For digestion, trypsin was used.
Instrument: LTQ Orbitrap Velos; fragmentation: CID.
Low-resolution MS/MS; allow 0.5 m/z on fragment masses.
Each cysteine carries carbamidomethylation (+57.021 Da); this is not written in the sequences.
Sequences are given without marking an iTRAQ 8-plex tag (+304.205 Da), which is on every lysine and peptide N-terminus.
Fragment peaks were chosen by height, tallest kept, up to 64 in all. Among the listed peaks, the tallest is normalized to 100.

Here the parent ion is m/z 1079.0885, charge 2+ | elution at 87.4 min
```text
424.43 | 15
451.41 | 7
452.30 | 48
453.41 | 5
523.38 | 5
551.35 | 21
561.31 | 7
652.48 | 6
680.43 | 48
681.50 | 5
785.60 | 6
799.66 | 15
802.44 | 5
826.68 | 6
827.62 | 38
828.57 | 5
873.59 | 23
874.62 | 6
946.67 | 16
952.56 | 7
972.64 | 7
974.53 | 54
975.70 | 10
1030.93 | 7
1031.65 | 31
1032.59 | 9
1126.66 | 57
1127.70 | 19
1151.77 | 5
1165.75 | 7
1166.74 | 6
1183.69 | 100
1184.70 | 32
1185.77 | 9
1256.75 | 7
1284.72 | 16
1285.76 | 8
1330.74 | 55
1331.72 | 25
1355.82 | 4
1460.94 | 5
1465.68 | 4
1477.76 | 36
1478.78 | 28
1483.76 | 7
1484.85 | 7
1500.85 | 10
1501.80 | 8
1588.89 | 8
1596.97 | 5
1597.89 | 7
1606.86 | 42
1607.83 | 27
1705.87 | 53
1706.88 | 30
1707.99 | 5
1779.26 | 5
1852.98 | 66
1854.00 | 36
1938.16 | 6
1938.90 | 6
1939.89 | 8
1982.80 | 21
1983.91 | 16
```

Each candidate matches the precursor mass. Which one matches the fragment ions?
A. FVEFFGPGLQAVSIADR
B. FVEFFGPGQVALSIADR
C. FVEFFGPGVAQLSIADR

Candidate C: FVEFFGPGVAQLSIADR.

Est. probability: 0.99
Interpreted peaks:
* 561.31 = y5
* 802.44 = y7
* 873.59 = y8
* 972.64 = y9
* 1126.66 = y11
* 1183.69 = y12
* 1330.74 = y13
* 1477.76 = y14
* 1606.86 = y15
* 1705.87 = y16
* 452.30 = b1
* 551.35 = b2
* 680.43 = b3
* 827.62 = b4
* 974.53 = b5
* 1031.65 = b6
* 1284.72 = b9
* 1355.82 = b10
* 1483.76 = b11
* 1596.97 = b12
* 1165.75 = y12-H2O
* 1588.89 = y15-H2O
* 1465.68 = b11-H2O
* 424.43 = a1
* 523.38 = a2
* 652.48 = a3
* 946.67 = a5
* 1256.75 = a9
* 453.41 = b1 isotope
* 681.50 = b3 isotope
* 828.57 = b4 isotope
* 874.62 = y8 isotope
* 975.70 = b5 isotope
* 1032.59 = b6 isotope
* 1127.70 = y11 isotope
* 1184.70 = y12 isotope
* 1285.76 = b9 isotope
* 1331.72 = y13 isotope
* 1478.78 = y14 isotope
* 1484.85 = b11 isotope
* 1607.83 = y15 isotope
* 1706.88 = y16 isotope